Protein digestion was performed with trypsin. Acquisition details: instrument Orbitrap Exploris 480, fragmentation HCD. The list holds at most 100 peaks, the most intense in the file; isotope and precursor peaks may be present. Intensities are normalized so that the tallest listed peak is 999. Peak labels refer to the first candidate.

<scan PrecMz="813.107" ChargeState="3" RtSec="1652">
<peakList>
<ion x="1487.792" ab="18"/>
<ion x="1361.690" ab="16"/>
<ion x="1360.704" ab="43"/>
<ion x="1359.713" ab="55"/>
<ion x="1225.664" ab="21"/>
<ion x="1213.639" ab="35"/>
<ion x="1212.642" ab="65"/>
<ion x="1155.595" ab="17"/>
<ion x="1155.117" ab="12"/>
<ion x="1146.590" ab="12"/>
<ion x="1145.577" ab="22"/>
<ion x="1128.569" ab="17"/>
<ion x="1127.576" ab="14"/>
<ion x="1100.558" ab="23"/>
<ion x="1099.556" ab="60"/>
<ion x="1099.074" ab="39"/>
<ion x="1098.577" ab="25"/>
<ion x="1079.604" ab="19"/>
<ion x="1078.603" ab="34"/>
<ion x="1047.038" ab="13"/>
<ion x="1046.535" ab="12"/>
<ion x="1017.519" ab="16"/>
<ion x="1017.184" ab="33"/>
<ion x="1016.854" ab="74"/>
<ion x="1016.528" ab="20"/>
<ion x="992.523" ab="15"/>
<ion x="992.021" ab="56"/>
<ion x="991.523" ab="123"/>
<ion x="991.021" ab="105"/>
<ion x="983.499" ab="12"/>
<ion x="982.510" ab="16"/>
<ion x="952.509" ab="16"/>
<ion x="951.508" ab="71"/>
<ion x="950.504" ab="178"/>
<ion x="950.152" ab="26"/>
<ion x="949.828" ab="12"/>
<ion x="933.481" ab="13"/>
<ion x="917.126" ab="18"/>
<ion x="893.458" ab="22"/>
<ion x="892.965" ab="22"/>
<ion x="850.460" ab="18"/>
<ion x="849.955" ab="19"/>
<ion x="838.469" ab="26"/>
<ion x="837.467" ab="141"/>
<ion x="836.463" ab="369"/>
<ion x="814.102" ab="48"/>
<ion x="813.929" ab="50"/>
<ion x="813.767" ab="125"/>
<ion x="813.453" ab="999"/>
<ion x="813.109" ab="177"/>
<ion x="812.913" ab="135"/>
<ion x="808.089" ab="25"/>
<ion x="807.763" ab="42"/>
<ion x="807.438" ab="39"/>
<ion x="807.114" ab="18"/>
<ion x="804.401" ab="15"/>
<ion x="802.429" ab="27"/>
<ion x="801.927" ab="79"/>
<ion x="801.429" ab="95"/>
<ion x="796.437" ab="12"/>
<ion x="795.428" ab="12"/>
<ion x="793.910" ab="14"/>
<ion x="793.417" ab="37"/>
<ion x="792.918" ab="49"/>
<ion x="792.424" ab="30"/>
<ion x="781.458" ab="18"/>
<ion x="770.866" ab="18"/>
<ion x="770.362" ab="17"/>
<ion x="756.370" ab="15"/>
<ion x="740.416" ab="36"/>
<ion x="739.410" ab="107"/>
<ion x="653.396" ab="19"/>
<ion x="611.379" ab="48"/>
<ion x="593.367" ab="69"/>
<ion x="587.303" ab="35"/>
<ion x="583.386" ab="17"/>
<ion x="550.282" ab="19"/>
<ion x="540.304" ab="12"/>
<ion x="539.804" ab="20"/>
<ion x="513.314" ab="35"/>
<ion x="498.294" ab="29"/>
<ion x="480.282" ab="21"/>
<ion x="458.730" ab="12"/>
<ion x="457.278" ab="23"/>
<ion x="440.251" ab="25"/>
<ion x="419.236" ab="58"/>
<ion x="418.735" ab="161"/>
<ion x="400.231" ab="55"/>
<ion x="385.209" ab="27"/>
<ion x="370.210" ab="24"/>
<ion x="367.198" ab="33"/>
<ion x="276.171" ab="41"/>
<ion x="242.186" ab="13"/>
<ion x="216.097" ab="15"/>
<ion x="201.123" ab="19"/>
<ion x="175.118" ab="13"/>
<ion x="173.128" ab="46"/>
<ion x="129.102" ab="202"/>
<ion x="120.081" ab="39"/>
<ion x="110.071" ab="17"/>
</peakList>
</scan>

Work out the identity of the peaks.
y(1) +R 175.118
y(4) +PAG 400.231
y(5) +I 513.314
y(7) +PE 739.410
y(7)(2+) 370.210
y(8) +P 836.463
y(8)(2+) 418.735
y(9) +N 950.504
y(10) +K 1078.603
y(10)(2+) 539.804
y(11) +F 1225.664
y(18)(2+) 892.965
y(20)(2+) +PV 991.021
y(22)(2+) +SQ 1098.577
y(23)(2+) +L 1155.117
b(2) +KL 242.186
b(4) +SQ 457.278
b(6) +PV 653.396
b(8) +GA 781.458
b(12) 1099.556
b(12)(2+) 550.282
b(13) +I 1212.642
b(14) +F 1359.713
b(15) +K 1487.792
b(16)(2+) +N 801.429
b(17)(2+) +P 849.955
y(9)-17 933.481
y(20)-17(2+) 982.510
y(21)-17(2+) 1046.535
b(4)-17 440.251
b(16)-18(2+) 792.424
b(16)-17(2+) 792.918
parent-17(3+) 807.438
parent(3+) 813.109
internal LS-28 173.128
internal LS 201.123
internal SQ 216.097
internal FK 276.171
F immonium 120.081
y(8)(2+) M+1 419.236
y(10)(2+) M+1 540.304
y(7) M+1 740.416
b(16)-17(2+) M+1 793.417
b(16)(2+) M+1 801.927
b(16)(2+) M+2 802.429
y(8) M+1 837.467
y(8) M+2 838.469
b(17)(2+) M+1 850.460
y(9) M+1 951.508
y(9) M+2 952.509
y(20)(2+) M+1 991.523
y(20)(2+) M+2 992.021
y(20)(2+) M+3 992.523
y(21)-17(2+) M+1 1047.038
y(10) M+1 1079.604
y(22)(2+) M+1 1099.074
b(12) M+1 1100.558
b(13) M+1 1213.639
b(14) M+1 1360.704

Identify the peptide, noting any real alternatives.
#1 KLSQPVGASAGCIFKNPPEIPAGR - 99%

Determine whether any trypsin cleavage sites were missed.
2 altogether: after K1 and K15.

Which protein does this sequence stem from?
Multifunctional fusion protein (murB, B2UPW2), residues 673 to 696.

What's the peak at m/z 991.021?
The peak at m/z 991.021 comes from y(20)(2+), that is, the last 20 residues (PVGASAGCIFKNPPEIPAGR), charge 2+.

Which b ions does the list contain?
b2, b4, b6, b8, b12, b13, b14, b15, b16 and b17.